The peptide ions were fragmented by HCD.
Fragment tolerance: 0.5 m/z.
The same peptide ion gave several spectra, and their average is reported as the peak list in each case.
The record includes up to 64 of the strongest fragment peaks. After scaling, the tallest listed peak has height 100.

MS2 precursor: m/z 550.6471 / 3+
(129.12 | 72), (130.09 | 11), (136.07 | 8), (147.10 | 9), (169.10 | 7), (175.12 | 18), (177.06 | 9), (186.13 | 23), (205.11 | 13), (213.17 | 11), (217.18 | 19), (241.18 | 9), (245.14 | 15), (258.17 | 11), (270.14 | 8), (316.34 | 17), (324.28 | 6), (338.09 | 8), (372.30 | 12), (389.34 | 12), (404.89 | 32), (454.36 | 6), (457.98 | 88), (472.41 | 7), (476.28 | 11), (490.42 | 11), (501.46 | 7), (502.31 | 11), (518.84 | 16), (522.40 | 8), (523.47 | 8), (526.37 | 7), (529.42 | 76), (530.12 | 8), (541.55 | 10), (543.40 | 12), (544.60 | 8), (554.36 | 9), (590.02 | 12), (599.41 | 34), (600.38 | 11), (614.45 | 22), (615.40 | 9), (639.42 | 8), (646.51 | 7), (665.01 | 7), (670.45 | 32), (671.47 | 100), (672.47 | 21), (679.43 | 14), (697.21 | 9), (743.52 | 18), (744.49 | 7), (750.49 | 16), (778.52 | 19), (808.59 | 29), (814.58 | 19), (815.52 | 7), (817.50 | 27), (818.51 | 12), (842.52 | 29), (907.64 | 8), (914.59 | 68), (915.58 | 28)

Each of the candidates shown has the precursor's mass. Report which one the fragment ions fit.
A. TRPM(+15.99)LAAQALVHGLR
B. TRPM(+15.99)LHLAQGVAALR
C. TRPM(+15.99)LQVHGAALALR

(C)
Tally of matched b and y ions: 7 for A, 8 for B and 21 for C.

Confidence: 99%
Matched peaks:
ion	m/z
y1+	175.12
b2-NH3+	241.18
b2+	258.17
b6++	372.30
y8++	404.89
y4+	472.41
b8++	490.42
b4+	502.31
y5-NH3+	526.37
y5+	543.40
b10++	554.36
b11++	590.02
y6+	614.45
b12++	646.51
y7+	671.47
y7+ isotope	672.47
y13++	697.21
b6+	743.52
b6+ isotope	744.49
y8+	808.59
b7+	842.52
y9+	907.64